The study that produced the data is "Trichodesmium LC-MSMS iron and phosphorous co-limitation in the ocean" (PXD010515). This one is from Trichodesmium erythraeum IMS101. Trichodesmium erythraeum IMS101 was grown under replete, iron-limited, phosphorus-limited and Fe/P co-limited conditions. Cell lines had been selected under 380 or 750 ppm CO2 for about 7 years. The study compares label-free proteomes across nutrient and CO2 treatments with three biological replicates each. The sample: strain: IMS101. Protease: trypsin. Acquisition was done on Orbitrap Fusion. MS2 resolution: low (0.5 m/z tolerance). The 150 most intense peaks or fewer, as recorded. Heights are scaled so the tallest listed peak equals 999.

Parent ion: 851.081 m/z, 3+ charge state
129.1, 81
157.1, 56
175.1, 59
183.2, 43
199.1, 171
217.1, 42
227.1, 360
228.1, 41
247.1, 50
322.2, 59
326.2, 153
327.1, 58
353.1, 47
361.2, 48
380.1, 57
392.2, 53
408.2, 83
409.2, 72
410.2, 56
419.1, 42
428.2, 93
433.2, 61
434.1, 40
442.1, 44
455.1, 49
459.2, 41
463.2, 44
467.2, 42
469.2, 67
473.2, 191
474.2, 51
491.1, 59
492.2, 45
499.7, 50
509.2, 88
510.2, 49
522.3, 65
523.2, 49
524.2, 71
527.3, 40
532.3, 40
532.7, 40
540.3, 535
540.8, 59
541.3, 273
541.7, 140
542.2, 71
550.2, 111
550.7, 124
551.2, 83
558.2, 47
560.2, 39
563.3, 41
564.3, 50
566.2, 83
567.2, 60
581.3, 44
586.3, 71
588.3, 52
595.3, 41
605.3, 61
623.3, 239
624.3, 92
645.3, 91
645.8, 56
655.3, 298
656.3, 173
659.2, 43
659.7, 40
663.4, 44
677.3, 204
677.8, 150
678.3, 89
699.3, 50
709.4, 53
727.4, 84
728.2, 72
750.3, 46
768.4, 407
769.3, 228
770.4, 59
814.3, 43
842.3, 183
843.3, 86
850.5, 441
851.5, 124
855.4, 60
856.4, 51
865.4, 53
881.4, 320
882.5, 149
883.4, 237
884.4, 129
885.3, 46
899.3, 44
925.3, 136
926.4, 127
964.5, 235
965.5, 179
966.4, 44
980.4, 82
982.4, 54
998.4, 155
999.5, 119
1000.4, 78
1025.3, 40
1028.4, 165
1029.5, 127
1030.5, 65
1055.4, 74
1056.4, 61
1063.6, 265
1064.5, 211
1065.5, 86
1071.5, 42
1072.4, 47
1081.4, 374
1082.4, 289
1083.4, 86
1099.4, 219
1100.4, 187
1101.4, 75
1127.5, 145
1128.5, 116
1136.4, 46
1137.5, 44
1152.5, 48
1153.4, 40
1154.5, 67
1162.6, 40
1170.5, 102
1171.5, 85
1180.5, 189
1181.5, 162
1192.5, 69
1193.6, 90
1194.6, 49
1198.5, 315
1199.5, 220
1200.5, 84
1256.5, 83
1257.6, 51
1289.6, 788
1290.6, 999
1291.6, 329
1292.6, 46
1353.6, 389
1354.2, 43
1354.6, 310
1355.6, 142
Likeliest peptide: GVGGHTGGPYDTVPEVM[Oxidation]ILDAFFR
Confidence in the match: near certain
Other possibilities: none close
PTMs: oxidation on M17
Calculated mass: 2550.2213 Da
Bond coverage: 17 of 23
Source protein: Transketolase-like (Tery_0721, Q118C1)
Location: 57-80
Taxon: Trichodesmium erythraeum
Neutral mass: 2550.221 Da
Labelled peaks: 175.1: y1 | 322.2: y2 | 469.2: y3 | 540.3: y4 | 655.3: y5 | 768.4: y6 | 881.4: y7 | 1028.4: y8 | 1127.5: y9 | 1256.5: y10 | 1353.6: y11 | 677.3: y11^2 | 727.4: y12^2 | 408.2: b5 | 509.2: b6 | 566.2: b7 | 623.3: b8 | 998.4: b11 | 1099.4: b12 | 550.7: b12^2 | 750.3: y6-H2O | 491.1: b6-H2O | 980.4: b11-H2O | 1081.4: b12-H2O | 129.1: a2 | 883.4: b10 or b18-H2O^2 | 1198.5: b13 or y22^2 | 624.3: b8 isotope | 769.3: y6 isotope | 882.5: y7 isotope | 999.5: b11 isotope | 1029.5: y8 isotope | 1082.4: b12-H2O isotope | 1100.4: b12 isotope | 1128.5: y9 isotope | 1257.6: y10 isotope